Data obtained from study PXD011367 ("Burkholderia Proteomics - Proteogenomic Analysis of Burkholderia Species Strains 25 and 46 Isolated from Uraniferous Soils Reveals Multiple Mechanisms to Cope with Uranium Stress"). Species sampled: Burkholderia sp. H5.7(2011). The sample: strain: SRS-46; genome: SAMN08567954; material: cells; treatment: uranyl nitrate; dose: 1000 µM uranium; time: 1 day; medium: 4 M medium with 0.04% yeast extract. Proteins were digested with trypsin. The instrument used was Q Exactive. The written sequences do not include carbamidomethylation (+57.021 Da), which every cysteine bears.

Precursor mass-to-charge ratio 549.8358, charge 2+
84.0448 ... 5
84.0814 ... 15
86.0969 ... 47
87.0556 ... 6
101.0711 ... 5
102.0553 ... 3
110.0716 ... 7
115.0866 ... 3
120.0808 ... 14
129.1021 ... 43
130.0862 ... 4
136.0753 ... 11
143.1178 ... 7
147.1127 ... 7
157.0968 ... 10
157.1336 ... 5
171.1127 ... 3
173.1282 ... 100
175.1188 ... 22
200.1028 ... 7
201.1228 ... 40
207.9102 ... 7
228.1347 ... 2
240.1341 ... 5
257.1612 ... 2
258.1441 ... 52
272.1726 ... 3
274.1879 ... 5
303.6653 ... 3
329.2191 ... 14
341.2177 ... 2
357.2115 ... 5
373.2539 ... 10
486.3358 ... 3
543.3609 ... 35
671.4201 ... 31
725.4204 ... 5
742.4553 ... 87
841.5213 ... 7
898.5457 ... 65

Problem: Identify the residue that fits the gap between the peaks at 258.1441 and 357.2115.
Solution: Gap: 99.0674 | Match: valine (V) | Residue mass: 99.0684

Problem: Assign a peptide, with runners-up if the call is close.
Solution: SLGVAQGIVVR
Estimated confidence: very high, 99%
Other contenders: nothing close

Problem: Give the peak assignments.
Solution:
m/z 84.0448: immonium Q-NH3
m/z 86.0969: immonium L/I
m/z 101.0711: immonium Q
m/z 129.1021: internal GV-CO
m/z 143.1178: internal LG-CO
m/z 157.0968: internal GV
m/z 171.1127: internal LG
m/z 173.1282: a_2
m/z 175.1188: y_1
m/z 200.1028: internal AQ
m/z 201.1228: b_2
m/z 228.1347: internal GVA
m/z 240.1341: b_3-H2O
m/z 257.1612: y_2-NH3
m/z 258.1441: b_3
m/z 274.1879: y_2
m/z 329.2191: a_4
m/z 341.2177: internal LGVA
m/z 357.2115: b_4
m/z 373.2539: y_3
m/z 486.3358: y_4
m/z 543.3609: y_5
m/z 671.4201: y_6
m/z 725.4204: y_7-NH3
m/z 742.4553: y_7
m/z 841.5213: y_8
m/z 898.5457: y_9

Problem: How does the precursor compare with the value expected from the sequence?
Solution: Calculated m/z: 549.8351; error: +1.2 ppm.

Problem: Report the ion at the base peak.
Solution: The ion a_2 gives the peak at m/z 173.1282; it corresponds to the first 2 residues (SL), charge 1+, minus CO.

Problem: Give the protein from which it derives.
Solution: UPF0145 protein WT26_31910 (WT26_31910, A0A1B4Q2G5, Burkholderia cepacia), residues 30 to 40 (other genes whose proteins hold it: 9).

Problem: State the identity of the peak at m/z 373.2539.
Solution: For m/z 373.2539, the assignment is y_3: the last 3 residues (VVR), charge 1+.